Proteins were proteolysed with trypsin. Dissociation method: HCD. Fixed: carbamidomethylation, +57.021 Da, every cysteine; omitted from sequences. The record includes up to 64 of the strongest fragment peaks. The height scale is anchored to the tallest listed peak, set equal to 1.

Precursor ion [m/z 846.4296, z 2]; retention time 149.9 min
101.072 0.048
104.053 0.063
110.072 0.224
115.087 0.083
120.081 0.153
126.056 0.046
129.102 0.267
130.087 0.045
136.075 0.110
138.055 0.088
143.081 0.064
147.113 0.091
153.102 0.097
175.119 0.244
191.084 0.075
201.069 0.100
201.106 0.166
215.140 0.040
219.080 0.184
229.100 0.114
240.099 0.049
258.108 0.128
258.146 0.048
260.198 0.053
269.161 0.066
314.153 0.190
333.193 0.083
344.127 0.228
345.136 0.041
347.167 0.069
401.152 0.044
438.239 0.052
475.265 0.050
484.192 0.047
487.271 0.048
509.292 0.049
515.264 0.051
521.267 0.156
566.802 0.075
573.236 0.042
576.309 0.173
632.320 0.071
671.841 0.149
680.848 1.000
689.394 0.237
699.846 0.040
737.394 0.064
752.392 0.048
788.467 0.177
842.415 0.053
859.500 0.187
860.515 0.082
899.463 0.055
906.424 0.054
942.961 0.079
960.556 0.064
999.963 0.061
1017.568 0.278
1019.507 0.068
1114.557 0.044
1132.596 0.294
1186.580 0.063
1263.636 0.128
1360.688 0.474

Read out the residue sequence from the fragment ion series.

The precursor at m/z 846.4296, charge 2+, has a neutral mass of 1690.845 Da.

y series (read from the C-terminus; start 19.018, water plus a proton):
y1 175.119: +156.101 = R
y3 347.167: +172.048 = maybe D + G; order not shown
y4 475.265: +128.098 = K
y5 576.309: +101.044 = T
y6 689.394: +113.085 = L/I
y7 788.467: +99.073 = V
y8 859.500: +71.033 = A
y9 960.556: +101.056 = T
y10 1017.568: +57.012 = G
y11 1132.596: +115.028 = D
y12 1263.636: +131.040 = M
y13 1360.688: +97.052 = P
Taking the last y ion from MH+ leaves 331.16 = a gap, not read here

What the steps support is <331.16>PMDGTAVLTK<172.048>R; they leave the rest open. Mass does not tell L from I, so L stands for either.

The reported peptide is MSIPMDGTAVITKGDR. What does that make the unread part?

331.16 Da is MSI, whose residues add up to 331.157.
172.048 Da is GD, whose residues add up to 172.048.
Total: 1690.838 Da calculated, 1690.845 Da from the precursor.

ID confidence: near certain
Marked peaks: 175.119 y_1 +R | 347.167 y_3 +GD | 475.265 y_4 +K | 576.309 y_5 +T | 689.394 y_6 +I | 788.467 y_7 +V | 859.500 y_8 +A | 960.556 y_9 +T | 1017.568 y_10 +G | 509.292 y_10++ | 1132.596 y_11 +D | 566.802 y_11++ | 1263.636 y_12 +M | 632.320 y_12++ | 1360.688 y_13 +P | 680.848 y_13++ | 737.394 y_14++ +I | 219.080 b_2 +MS | 671.841 y_13-H2O++ | 201.069 b_2-H2O | 314.153 b_3-H2O | 191.084 a_2 | 201.106 int. PM-CO | 215.140 int. IT | 229.100 int. PM | 344.127 int. PMD | 401.152 int. PMDG | 573.236 int. PMDGTA | 104.053 Imm-M